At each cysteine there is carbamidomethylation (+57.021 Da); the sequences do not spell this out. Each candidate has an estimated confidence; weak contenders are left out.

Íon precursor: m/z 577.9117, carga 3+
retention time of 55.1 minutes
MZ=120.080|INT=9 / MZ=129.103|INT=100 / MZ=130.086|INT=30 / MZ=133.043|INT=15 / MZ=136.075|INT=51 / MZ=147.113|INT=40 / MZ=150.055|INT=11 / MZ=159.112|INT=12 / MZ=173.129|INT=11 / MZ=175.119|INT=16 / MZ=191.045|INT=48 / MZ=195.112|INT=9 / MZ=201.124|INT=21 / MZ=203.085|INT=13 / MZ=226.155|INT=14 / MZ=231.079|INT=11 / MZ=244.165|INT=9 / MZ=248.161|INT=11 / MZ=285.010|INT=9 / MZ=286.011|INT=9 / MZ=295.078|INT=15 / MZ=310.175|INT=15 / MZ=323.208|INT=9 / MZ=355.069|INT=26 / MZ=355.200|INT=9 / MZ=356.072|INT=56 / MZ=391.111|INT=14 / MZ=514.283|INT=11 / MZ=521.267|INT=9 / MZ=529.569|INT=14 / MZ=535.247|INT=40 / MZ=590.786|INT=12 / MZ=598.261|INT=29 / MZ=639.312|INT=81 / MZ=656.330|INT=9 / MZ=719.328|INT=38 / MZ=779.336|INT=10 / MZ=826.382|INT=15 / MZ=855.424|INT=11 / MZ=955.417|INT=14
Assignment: M(ox)M(ox)CPPKEEVCQYK (near certain, 99%)
Mods: oxidation on M1 and oxidation on M2
Molecular formula: C71H114N18O24S4
Calculated mass: 1730.7136 Da
Mass error: -0.2 ppm
Share of listed intensity explained: 56%
Backbone bonds with an ion: 8 of 12
Measured neutral mass: 1730.713 Da
Order not fixed by the main ion series: P5-K6, E8-V9, C10-Q11
Interpreted peaks:
y1-H2O: 129.103
y1-NH3: 130.086
immonium C(cam): 133.043
immonium Y: 136.075
y1: 147.113
b2-CH4SO: 231.079
b2: 295.078
y2: 310.175
int(PPK): 323.208
int(PKE): 355.200
b3-CH4SO: 391.111
y9^2+: 590.786
y4: 598.261
y10^2+: 639.312
y11^2+: 719.328
y6: 826.382
y7: 955.417

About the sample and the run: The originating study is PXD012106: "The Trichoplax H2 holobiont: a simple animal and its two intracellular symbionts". This sample is of Trichoplax sp. H2 origin. Recorded for this sample: material: whole animals. Digestion: trypsin. Instrument: Q Exactive, HCD.